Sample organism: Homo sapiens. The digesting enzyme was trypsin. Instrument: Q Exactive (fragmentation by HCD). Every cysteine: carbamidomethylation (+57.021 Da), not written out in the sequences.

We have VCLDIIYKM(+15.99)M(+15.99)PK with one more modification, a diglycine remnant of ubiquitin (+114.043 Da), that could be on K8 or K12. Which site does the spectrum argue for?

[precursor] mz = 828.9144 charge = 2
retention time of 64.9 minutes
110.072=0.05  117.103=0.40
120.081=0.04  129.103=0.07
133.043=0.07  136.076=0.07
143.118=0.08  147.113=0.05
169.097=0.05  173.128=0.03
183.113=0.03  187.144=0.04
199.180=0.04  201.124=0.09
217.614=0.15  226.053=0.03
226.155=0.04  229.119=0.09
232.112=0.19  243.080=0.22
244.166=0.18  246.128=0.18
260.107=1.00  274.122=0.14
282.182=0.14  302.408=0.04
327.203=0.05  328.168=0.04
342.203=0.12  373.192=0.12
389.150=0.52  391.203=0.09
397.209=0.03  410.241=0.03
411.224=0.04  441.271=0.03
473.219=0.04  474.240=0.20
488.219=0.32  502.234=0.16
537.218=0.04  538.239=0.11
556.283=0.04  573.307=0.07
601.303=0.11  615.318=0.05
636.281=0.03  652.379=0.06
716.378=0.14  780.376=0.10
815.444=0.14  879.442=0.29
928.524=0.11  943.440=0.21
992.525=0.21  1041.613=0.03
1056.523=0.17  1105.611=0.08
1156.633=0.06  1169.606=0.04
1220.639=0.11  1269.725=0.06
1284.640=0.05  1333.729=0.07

Compatible with y2 at 244.166, y3 at 391.203 and y4 at 538.239: K8. Not compatible: K12. With the modification at K8, the peptide reads VCLDIIYK(+114.04)M(+15.99)M(+15.99)PK.

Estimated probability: 99%
Interpreted peaks:
m/z 129.103: y1-H2O
m/z 133.043: immonium C(cam)
m/z 136.076: immonium Y
m/z 147.113: y1
m/z 226.155: y2-H2O
m/z 232.112: a2
m/z 244.166: y2
m/z 260.107: b2
m/z 327.203: y3-CH4SO
m/z 342.203: int(LDI)
m/z 373.192: b3
m/z 389.150: int(CLD)
m/z 391.203: y3
m/z 474.240: y4-CH4SO
m/z 488.219: b4
m/z 502.234: int(CLDI)
m/z 537.218: int(K(+114.04)M(+15.99)M(+15.99))
m/z 538.239: y4
m/z 573.307: a5
m/z 601.303: b5
m/z 716.378: y5-CH4SO
m/z 780.376: y5
m/z 879.442: y6-CH4SO
m/z 943.440: y6
m/z 992.525: y7-CH4SO
m/z 1056.523: y7
m/z 1105.611: y8-CH4SO
m/z 1169.606: y8
m/z 1220.639: y9-CH4SO
m/z 1284.640: y9
m/z 1333.729: y10-CH4SO